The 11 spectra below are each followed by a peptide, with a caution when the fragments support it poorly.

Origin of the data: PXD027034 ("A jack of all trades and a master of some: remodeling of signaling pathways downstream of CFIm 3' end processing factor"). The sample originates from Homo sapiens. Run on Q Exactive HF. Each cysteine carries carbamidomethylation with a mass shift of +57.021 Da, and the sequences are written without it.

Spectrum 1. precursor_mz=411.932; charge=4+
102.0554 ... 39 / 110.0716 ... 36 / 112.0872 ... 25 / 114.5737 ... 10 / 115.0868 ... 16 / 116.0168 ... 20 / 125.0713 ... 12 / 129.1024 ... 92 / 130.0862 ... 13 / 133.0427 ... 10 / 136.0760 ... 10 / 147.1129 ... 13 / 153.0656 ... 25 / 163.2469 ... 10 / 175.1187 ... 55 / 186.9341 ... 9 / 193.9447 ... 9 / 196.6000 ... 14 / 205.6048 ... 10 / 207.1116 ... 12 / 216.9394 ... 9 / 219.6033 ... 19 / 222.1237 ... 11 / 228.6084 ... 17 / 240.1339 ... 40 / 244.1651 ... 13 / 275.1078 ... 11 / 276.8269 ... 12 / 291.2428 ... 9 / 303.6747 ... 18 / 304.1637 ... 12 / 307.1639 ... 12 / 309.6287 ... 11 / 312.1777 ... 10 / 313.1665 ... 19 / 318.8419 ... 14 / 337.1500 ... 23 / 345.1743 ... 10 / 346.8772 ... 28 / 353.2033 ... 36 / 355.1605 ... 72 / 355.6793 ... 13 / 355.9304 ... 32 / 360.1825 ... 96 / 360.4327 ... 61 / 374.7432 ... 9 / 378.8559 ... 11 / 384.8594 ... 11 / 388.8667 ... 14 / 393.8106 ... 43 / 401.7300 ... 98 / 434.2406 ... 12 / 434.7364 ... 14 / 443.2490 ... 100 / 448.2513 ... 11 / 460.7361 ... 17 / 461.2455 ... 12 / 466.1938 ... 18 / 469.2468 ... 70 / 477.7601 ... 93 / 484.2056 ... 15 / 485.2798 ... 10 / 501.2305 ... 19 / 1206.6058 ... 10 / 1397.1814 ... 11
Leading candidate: unknown

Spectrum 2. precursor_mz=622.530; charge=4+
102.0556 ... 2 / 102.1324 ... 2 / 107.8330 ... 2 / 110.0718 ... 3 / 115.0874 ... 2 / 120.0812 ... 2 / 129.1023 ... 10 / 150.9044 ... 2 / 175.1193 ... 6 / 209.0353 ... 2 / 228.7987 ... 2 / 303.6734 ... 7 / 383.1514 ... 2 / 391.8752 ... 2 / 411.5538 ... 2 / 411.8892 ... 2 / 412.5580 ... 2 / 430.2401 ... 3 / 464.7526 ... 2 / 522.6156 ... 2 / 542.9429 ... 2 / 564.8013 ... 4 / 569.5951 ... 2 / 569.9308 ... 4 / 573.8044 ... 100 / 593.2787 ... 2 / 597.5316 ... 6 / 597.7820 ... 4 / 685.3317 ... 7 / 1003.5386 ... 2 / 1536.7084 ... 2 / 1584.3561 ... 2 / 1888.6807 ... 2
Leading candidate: no peptide assigned

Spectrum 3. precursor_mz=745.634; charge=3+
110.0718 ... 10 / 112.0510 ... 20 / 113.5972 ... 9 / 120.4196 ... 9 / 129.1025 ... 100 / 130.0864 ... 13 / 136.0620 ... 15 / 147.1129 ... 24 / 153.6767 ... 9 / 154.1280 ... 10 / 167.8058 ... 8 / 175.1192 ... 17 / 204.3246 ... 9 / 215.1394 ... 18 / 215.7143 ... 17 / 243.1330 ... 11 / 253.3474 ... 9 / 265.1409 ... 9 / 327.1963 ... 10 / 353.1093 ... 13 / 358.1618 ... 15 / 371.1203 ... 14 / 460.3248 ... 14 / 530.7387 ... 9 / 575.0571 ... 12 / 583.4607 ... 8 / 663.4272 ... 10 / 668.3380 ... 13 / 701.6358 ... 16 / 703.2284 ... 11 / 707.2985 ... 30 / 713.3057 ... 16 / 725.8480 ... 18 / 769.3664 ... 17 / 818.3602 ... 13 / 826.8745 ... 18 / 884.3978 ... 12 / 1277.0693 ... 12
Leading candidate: no reliable match

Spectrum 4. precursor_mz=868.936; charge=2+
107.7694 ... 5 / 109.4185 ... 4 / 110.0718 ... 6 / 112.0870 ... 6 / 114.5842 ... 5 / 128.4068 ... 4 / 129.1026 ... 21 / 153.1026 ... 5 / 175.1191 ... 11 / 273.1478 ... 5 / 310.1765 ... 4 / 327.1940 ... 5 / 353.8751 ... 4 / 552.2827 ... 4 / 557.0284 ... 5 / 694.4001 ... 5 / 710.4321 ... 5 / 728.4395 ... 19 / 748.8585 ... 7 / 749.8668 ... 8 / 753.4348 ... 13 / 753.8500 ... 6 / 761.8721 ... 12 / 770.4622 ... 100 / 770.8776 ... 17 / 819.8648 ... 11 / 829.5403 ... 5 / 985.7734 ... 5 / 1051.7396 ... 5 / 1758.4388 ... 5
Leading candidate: no reliable match

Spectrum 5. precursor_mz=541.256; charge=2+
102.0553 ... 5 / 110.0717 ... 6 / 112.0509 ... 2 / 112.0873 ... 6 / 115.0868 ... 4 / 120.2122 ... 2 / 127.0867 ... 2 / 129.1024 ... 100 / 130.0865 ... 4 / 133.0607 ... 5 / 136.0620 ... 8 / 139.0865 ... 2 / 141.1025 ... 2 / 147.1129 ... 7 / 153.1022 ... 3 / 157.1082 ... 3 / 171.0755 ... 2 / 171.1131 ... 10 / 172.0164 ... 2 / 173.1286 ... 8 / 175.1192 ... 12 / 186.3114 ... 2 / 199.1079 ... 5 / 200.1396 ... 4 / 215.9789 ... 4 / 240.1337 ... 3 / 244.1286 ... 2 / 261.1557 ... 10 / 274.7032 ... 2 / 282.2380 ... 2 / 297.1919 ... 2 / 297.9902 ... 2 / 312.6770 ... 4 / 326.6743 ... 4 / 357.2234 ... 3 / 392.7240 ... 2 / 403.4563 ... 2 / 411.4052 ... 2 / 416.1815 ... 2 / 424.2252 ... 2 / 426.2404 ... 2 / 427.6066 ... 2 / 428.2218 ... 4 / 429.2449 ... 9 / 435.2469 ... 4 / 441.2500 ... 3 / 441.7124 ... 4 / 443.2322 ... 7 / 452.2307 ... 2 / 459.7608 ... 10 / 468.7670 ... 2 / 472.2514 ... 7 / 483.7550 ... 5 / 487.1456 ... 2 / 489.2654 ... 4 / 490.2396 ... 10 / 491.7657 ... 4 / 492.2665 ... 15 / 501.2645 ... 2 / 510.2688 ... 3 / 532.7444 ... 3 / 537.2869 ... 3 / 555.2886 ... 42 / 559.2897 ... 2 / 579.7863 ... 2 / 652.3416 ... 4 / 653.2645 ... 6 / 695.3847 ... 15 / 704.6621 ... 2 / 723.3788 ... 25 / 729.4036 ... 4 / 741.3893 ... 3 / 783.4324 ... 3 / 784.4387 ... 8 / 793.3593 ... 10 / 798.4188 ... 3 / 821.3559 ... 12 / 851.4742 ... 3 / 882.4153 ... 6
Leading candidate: not identified

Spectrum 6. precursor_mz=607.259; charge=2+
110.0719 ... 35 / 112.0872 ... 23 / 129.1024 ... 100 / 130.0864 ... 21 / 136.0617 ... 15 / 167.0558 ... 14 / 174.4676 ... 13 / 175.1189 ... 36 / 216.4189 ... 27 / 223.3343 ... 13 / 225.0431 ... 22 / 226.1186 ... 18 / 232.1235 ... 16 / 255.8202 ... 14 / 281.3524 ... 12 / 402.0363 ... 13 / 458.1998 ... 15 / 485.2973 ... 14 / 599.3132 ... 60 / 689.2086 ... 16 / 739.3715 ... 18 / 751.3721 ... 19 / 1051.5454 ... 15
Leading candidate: unassigned

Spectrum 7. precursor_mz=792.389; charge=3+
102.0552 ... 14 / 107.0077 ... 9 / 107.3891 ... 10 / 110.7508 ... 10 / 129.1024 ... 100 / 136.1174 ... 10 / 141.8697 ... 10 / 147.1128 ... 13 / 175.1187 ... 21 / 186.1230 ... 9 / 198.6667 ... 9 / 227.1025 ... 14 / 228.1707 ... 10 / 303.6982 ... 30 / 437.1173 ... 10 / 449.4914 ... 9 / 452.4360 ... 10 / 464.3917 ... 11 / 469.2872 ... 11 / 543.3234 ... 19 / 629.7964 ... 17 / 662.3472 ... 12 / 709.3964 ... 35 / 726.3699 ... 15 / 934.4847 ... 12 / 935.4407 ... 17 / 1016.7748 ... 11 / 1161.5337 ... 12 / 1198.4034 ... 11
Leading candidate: none found

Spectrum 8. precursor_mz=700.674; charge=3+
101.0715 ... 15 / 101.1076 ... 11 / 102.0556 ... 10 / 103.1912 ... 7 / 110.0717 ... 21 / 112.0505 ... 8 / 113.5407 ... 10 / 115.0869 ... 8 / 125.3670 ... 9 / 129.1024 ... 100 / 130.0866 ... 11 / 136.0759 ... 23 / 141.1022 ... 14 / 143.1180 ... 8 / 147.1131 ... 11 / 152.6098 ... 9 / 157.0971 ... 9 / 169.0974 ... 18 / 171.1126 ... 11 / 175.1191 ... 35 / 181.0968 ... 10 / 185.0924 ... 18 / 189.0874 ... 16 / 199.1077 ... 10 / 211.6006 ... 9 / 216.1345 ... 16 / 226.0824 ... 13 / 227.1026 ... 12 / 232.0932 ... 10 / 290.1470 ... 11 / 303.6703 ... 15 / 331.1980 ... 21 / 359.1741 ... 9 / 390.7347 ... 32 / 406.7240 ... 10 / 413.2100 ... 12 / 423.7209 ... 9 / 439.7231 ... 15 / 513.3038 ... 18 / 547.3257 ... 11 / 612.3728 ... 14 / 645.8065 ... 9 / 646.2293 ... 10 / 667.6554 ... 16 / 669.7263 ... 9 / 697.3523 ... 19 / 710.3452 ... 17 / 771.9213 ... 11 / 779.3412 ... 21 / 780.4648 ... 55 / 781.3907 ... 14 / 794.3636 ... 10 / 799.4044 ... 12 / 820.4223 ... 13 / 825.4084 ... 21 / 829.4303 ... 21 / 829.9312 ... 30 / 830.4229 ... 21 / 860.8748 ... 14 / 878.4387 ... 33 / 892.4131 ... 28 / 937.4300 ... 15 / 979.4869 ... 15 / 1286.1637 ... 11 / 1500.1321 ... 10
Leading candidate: none found

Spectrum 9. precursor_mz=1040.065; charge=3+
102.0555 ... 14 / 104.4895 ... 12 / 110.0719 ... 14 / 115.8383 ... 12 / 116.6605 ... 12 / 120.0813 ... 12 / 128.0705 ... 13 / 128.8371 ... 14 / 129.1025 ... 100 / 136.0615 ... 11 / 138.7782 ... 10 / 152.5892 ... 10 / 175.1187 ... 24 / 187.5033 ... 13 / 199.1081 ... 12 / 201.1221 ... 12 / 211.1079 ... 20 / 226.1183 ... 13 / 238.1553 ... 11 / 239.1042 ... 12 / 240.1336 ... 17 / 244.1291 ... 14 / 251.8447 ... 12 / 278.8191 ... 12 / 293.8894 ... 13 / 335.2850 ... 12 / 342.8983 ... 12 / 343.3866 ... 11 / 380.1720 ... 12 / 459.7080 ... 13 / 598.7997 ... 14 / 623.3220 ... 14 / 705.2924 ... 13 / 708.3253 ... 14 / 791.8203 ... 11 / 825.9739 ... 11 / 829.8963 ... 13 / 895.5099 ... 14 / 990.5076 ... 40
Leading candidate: no confident match

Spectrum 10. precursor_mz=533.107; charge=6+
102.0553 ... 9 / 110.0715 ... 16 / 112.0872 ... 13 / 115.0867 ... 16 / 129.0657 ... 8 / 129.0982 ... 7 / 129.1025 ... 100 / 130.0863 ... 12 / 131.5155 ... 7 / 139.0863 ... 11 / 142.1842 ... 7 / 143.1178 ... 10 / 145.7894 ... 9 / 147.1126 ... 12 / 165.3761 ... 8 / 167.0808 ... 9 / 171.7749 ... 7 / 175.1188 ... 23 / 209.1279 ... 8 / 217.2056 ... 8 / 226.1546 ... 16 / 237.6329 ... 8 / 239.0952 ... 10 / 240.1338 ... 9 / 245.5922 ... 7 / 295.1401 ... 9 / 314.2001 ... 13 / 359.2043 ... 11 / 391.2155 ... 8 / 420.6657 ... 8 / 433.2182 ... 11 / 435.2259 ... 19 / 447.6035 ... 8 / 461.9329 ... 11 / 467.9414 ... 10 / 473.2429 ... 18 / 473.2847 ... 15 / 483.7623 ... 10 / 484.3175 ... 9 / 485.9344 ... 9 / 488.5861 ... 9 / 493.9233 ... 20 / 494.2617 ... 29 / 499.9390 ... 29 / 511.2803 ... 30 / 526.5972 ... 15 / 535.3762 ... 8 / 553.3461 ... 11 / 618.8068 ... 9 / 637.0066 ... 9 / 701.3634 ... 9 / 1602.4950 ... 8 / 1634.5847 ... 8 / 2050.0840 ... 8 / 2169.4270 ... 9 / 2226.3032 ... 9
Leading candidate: unknown

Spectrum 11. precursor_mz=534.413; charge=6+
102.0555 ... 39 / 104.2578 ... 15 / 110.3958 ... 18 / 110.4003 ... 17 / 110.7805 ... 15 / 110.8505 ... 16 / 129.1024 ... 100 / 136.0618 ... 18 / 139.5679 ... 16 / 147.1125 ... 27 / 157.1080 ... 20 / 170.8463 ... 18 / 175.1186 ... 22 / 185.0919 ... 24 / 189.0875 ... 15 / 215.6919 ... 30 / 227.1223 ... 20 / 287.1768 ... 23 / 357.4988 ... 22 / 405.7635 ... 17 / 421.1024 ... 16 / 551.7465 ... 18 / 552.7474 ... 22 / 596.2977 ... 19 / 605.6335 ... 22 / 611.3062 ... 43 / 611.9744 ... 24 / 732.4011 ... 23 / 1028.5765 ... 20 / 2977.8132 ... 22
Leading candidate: no peptide assigned